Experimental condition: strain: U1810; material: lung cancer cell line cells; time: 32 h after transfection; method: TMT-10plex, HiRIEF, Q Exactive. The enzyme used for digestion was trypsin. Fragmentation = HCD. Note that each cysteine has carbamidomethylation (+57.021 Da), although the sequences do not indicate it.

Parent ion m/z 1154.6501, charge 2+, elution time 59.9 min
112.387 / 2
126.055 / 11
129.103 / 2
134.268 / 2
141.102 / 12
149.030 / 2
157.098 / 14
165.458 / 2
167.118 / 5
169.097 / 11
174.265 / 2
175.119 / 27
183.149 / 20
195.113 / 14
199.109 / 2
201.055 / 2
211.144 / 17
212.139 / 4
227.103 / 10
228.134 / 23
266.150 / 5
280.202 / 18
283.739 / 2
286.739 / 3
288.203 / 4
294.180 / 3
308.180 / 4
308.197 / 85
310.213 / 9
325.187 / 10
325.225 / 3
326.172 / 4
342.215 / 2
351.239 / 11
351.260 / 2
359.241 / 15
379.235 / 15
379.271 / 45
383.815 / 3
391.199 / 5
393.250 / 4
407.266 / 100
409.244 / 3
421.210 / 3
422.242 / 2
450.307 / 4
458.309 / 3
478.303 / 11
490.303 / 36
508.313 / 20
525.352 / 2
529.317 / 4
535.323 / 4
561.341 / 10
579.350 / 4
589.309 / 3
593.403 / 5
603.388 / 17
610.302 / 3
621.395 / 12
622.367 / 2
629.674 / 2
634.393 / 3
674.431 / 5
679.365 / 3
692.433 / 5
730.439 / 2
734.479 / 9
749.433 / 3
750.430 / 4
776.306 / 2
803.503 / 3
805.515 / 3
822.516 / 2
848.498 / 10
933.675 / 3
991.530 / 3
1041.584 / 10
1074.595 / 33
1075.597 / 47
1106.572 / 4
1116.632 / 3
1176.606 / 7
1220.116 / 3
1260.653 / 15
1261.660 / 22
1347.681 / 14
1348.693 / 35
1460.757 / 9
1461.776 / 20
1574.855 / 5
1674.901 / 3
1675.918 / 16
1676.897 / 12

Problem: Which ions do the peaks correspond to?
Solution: 175.119 y1+ +R, 288.203 y2+ +L, 359.241 y3+ +A, 458.309 y4+ +V, 749.433 y6+ +QY, 848.498 y7+ +V, 1074.595 y9+ +PE, 1260.653 y11+ +GE, 1347.681 y12+ +S, 1674.901 y15+ +TLL, 157.098 b1+ +[Carbamyl]-L, 228.134 b2+ +A, 325.187 b3+ +P, 422.242 b4+ +P, 535.323 b5+ +L, 634.393 b6+ +V, 342.215 y3-NH3+, 129.103 a1+, 1261.660 y11+ isotope

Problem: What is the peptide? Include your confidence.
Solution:
- [Carbamyl]-LAPPLVTLLSGEPEVQYVALR [firm, 99%]

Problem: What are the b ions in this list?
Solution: b1, b2, b3, b4, b5 and b6.